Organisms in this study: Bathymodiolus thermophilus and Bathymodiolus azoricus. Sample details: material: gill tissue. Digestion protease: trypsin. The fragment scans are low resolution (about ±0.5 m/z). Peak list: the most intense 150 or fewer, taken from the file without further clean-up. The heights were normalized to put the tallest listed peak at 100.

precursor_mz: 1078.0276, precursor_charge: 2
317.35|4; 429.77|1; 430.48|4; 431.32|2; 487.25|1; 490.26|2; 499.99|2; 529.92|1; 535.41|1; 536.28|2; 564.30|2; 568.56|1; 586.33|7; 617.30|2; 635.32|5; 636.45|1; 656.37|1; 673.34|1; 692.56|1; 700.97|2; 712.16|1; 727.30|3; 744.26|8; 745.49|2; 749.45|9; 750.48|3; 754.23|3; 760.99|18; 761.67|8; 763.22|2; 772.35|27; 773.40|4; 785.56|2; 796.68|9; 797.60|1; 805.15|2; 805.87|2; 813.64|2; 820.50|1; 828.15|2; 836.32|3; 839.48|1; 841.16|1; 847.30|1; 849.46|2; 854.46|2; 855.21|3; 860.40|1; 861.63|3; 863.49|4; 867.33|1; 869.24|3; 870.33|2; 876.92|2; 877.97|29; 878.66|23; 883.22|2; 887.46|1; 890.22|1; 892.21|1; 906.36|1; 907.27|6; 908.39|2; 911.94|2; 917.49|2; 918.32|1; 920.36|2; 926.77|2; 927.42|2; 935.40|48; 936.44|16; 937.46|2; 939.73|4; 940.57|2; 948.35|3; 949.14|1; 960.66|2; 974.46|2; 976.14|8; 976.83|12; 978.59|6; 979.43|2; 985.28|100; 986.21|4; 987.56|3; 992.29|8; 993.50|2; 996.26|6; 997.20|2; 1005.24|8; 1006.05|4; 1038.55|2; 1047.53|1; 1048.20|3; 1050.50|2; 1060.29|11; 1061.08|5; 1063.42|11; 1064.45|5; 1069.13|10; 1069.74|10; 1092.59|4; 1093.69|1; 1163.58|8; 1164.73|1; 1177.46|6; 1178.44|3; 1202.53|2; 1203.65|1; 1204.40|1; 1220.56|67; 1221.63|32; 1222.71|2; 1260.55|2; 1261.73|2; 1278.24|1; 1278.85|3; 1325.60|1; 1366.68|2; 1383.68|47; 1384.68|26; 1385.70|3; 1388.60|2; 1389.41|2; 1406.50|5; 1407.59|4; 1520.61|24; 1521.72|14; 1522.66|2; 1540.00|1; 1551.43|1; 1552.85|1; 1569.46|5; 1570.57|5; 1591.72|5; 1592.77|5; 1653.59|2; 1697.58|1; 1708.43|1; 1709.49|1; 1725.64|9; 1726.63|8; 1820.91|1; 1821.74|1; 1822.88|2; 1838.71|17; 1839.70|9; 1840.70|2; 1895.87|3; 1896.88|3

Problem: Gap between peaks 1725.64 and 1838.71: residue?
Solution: A residue mass of 113.08, that of leucine or isoleucine (L/I), matches the observed gap of 113.07.

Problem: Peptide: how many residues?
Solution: It contains 20 residues.

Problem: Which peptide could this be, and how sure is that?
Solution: ADVDYAHYGANTQYGVIGIK
Conf.: almost certain

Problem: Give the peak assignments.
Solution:
y3	317.35
y6	586.33
y7	749.45
y9	978.59
y10	1092.59
y11	1163.58
y12	1220.56
y13	1383.68
y14	1520.61
y14++	760.99
y15	1591.72
y15++	796.68
y16++	877.97
y18++	985.28
b5	564.30
b6	635.32
b7	772.35
b8	935.40
b9	992.29
b10	1063.42
b11	1177.46
b13	1406.50
b14	1569.46
b16	1725.64
b17	1838.71
b18	1895.87
y9-H2O	960.66
y12-H2O	1202.53
y13-NH3	1366.68
b7-H2O	754.23
b8-H2O	917.49
b12-H2O	1260.55
b13-H2O	1388.60
a7	744.26
a8	907.27
precursor-H2O++	1069.13
b6 isotope	636.45
y7 isotope	750.48
b7 isotope	773.40
b8-H2O isotope	918.32
b8 isotope	936.44
y9 isotope	979.43
b10 isotope	1064.45
y10 isotope	1093.69
y11 isotope	1164.73
b11 isotope	1178.44
y12 isotope	1221.63
b12-H2O isotope	1261.73
y13 isotope	1384.68
b13 isotope	1407.59
y14 isotope	1521.72
b14 isotope	1570.57
y15 isotope	1592.77
b16 isotope	1726.63
b17 isotope	1839.70
b18 isotope	1896.88

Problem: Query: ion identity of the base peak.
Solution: m/z 985.28 is due to y18++, that is, the last 18 residues (VDYAHYGANTQYGVIGIK), charge 2+.